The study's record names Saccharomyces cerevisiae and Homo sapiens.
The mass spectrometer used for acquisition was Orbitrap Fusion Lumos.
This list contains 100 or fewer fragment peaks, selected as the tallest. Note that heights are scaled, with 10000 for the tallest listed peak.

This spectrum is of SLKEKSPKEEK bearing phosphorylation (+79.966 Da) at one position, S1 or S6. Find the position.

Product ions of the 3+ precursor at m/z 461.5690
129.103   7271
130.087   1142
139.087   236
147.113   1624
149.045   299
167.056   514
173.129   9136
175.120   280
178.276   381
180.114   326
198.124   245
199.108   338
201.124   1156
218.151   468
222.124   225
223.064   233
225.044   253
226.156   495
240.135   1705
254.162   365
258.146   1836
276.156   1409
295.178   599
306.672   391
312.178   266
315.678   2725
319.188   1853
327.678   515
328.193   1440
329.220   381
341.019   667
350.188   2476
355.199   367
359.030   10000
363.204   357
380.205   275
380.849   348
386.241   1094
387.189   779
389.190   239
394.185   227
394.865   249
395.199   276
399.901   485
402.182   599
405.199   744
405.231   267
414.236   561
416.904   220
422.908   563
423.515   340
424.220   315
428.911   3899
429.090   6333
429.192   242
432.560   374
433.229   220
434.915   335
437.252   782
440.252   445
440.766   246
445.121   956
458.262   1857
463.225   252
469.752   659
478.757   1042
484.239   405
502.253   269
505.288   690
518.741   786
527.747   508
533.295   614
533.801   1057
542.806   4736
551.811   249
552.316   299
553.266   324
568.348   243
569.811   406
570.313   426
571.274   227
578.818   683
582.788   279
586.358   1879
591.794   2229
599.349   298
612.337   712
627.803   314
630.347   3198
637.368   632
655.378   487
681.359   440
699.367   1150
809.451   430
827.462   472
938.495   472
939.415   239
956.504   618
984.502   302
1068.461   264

It is S6, and not S1, that fits b4 at 458.262, b5 at 586.358 and y9++ at 591.794. Position of the modification: S6. Written out: SLKEKS[Phospho]PKEEK.

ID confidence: 99%
Labelled peaks: y1 (147.11), y2 (276.16), y3 (405.20), y4 (533.30), y5 (630.35), y5++ (315.68), y7++ (463.23), y8++ (527.75), y9++ (591.79), y9+++ (394.87), y10+++ (432.56), b2 (201.12), b3 (329.22), b4 (458.26), b5 (586.36), y1-H2O (129.10), y1-NH3 (130.09), y2-H2O (258.15), y3-H2O (387.19), y5-H2O (612.34), y5-H2O++ (306.67), y6-H3PO4 (699.37), y6-H3PO4++ (350.19), y7-H3PO4 (827.46), y7-H3PO4++ (414.24), y8-H3PO4 (956.50), y8-H3PO4++ (478.76), y8-H2O++ (518.74), y9-H3PO4++ (542.81), y9-H2O++ (582.79), y10-H3PO4++ (599.35), b4-H2O (440.25), b5-H2O (568.35), b6-H3PO4 (655.38), b6-H3PO4++ (328.19), b8-H3PO4++ (440.77), b9-H3PO4++ (505.29), b10-H3PO4++ (569.81), a2 (173.13), precursor-H3PO4+++ (428.91), int PK (226.16), int PKE (355.20), int KEK (386.24), int PKEE (484.24), y9+++ isotope (395.20), b10-H3PO4++ isotope (570.31)